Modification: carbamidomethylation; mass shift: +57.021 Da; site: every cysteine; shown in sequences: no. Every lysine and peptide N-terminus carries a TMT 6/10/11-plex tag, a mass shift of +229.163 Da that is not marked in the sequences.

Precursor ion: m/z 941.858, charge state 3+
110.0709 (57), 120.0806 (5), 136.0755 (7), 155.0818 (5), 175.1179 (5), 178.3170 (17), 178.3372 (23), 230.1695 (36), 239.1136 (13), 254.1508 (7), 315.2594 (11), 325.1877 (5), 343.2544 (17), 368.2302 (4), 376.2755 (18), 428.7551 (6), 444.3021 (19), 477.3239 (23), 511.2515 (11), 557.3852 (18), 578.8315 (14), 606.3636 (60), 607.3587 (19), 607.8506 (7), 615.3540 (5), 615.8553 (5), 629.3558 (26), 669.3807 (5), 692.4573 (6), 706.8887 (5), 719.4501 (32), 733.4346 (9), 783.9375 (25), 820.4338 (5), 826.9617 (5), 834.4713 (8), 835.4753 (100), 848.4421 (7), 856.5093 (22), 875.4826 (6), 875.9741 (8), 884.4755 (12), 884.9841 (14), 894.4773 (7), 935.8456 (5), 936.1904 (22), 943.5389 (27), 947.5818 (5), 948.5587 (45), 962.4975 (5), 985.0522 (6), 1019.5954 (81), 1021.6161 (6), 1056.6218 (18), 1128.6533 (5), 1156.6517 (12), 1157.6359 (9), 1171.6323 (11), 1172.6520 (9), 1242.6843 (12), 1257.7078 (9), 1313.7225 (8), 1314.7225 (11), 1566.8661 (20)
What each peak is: 835.4753 -> b5, 1019.5954 -> b7, 606.3636 -> y3, 110.0709 -> imm H, 948.5587 -> b6, 230.1695 -> cleaved tag, 719.4501 -> y4, 943.5389 -> y6, 629.3558 -> b9^2, 783.9375 -> y13^2, 477.3239 -> y2, 856.5093 -> y5, 936.1904 -> parent-NH3^3, 1566.8661 -> y13, 444.3021 -> b2, 557.3852 -> b3, 1056.6218 -> y7, 376.2755 -> y1, 343.2544 -> b1, 884.9841 -> b15^2 isotope, 578.8315 -> b8^2, 239.1136 -> internal HT, 1156.6517 -> b8, 1242.6843 -> y9, 884.4755 -> b15^2, 315.2594 -> a1, 1314.7225 -> y10 isotope, 511.2515 -> internal PGVAAD, 1257.7078 -> b9, 1313.7225 -> y10, 894.4773 -> y15-NH3^2, 136.0755 -> imm Y, 254.1508 -> internal PGV, 428.7551 -> y5^2, 155.0818 -> internal PG, 826.9617 -> b14^2, 325.1877 -> internal PGVA, 1128.6533 -> a8, 935.8456 -> parent-H2O^3
Proposed peptides: {"LTLYDIAHTPGVAADLSHIETK": 0.99}
Mods: only the fixed ones | Calculated monoisotopic mass: 2822.5584 Da | Matched intensity: 81% | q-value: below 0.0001 | Observed mass: 2822.552 Da

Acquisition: The sample material stems from Homo sapiens. Recorded for this sample: material: cultured cells. Digestion was done with trypsin. Setup: Orbitrap Fusion Lumos, HCD.